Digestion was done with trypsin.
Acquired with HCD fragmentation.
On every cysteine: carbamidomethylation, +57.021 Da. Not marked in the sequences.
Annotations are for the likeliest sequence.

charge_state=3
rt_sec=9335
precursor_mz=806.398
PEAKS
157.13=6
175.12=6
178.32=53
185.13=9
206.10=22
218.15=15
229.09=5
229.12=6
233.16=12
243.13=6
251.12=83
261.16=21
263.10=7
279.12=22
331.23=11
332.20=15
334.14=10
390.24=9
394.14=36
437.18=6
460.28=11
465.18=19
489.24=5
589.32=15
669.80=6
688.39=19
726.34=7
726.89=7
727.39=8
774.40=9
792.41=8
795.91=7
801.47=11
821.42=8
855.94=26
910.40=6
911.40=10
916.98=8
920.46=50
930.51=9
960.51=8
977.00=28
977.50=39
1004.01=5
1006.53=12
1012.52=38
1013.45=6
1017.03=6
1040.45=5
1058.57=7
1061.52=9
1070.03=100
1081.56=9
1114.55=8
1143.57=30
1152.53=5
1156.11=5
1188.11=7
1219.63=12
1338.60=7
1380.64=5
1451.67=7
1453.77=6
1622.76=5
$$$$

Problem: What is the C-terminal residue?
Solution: Lysine, K.

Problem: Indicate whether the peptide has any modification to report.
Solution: No modifications to list.

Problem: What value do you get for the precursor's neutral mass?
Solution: A neutral mass of 2416.172 Da follows from (m/z − 1.00728) × 3.

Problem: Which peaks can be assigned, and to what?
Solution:
m/z 157.13: int AI-CO
m/z 185.13: int AI
m/z 218.15: y2
m/z 229.12: int VE
m/z 243.13: int IE
m/z 251.12: a2
m/z 263.10: int FD
m/z 279.12: b2
m/z 331.23: y3
m/z 334.14: int FDA
m/z 394.14: b3
m/z 437.18: a4
m/z 460.28: y4
m/z 465.18: b4
m/z 589.32: y5
m/z 688.39: y6
m/z 774.40: y13(2+)
m/z 801.47: y7
m/z 855.94: y14(2+)
m/z 920.46: y15(2+)
m/z 930.51: y8
m/z 977.00: y16(2+)
m/z 977.50: y16(2+) iso1
m/z 1004.01: y17-NH3(2+)
m/z 1012.52: y17(2+)
m/z 1058.57: y9
m/z 1061.52: y18-NH3(2+)
m/z 1070.03: y18(2+)
m/z 1143.57: y19(2+)

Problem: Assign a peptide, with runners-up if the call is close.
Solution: MFDAIEYRGFEQEIVEELAK, probability 0.99

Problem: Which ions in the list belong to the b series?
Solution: b2, b3 and b4.

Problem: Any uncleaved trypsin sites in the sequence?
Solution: n = 1; after R8.

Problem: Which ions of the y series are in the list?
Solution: y2, y3, y4, y5, y6, y7, y8, y9, y13, y14, y15, y16, y17, y18 and y19.

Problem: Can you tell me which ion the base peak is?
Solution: The m/z 1070.03 peak is y18(2+), meaning the last 18 residues (DAIEYRGFEQEIVEELAK), charge 2+.